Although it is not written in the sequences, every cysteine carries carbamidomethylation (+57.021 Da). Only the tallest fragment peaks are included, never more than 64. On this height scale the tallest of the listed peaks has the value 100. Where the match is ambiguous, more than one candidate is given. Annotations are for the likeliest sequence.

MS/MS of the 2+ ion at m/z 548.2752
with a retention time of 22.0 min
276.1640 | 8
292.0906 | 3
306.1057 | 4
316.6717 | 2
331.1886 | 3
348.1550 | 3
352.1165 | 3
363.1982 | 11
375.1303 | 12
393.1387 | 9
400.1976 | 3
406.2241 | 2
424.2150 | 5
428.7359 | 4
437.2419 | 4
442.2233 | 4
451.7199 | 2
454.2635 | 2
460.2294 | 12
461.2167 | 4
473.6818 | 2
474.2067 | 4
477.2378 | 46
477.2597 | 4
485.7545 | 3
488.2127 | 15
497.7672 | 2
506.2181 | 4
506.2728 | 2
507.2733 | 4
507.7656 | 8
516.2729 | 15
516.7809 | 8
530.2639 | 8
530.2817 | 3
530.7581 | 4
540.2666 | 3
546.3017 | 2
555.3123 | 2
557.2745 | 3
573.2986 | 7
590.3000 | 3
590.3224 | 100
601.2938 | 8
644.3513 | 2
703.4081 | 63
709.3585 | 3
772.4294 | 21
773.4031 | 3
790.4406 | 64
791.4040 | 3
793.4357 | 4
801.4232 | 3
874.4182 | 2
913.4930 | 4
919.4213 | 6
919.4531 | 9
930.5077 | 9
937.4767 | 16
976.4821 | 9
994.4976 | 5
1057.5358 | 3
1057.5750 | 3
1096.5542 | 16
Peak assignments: 276.16 is y2, 363.20 is y3, 477.24 is y4, 590.32 is y5, 703.41 is y6, 790.44 is y7, 937.48 is y8, 994.50 is y9, 306.11 is b3, 393.14 is b4, 506.22 is b5, 573.30 is y5-NH3, 772.43 is y7-H2O, 773.40 is y7-NH3, 919.45 is y8-H2O, 460.23 is y8-H2O++, 976.48 is y9-H2O, 375.13 is b4-H2O, 488.21 is b5-H2O, 555.31 is b6-CH4SO, 601.29 is b6-H2O, 516.27 is precursor-CH4SO++, 348.16 is M[Oxidation]SL internal
Likeliest peptide: TGM[Oxidation]SLLNSTR
Probability correct: 0.99
Elemental formula: C43H78N14O17S
Monoisotopic mass: 1094.5390 Da
Precursor mass error: -2.9 ppm
Share of listed intensity explained: 73%
Backbone bonds with an ion: 8 of 9
Source protein: Elongation factor G (fusA, B8H414)
Neutral mass: 1094.536 Da

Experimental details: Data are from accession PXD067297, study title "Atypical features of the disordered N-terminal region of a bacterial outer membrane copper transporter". Species of origin: Caulobacter vibrioides NA1000. Sample details: strain: NA1000; medium: PYE. Cleaved with trypsin. MS/MS acquired on timsTOF Pro.